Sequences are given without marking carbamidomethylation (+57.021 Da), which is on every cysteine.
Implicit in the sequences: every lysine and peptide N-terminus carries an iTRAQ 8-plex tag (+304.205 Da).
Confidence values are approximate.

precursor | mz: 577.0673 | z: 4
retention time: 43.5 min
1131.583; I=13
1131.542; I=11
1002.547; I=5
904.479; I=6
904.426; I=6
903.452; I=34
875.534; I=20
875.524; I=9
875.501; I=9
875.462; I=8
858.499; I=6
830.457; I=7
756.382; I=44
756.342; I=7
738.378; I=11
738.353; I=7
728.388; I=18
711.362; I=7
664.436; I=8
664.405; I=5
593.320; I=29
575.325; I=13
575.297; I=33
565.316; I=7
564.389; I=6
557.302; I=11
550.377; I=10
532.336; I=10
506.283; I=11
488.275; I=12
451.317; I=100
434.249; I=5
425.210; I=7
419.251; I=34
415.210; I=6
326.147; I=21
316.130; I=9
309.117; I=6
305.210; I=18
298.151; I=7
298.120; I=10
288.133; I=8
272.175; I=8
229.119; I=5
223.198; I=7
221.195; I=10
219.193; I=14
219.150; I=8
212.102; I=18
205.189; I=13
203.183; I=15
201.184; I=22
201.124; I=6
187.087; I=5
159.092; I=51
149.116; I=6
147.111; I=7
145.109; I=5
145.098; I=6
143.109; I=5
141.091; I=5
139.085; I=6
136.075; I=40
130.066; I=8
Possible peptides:
1) NSSYFVEWIPNNVK	99%
Mods: only the fixed ones
Intensity explained: 61%
Order not fixed by the main ion series: V6-E7, W8-I9, P10-N11
Peak labels: 136.075 (imm. Y); 159.092 (imm. W); 201.124 (internal-VE-CO); 212.102 (internal-PN); 229.119 (internal-VE); 288.133 (internal-EW-CO); 298.120 (internal-EW-H2O); 305.210 (tag ion); 316.130 (internal-EW); 326.147 (internal-PNN); 419.251 (b(1)); 425.210 (internal-PNNV); 451.317 (y(1)); 488.275 (b(2)-H2O); 506.283 (b(2)); 550.377 (y(2)); 565.316 (a(3)); 593.320 (b(3)); 664.436 (y(3)); 728.388 (a(4)); 738.378 (b(4)-H2O); 756.382 (b(4)); 858.499 (y(5)-NH3); 875.524 (y(5)); 903.452 (b(5)); 1131.583 (b(7))

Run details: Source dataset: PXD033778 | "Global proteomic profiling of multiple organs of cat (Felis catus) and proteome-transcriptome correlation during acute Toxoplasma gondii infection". Taxon: Felis catus. Experimental condition: time: 7 days post-infection. Digestion protease: trypsin. Measured on TripleTOF 5600.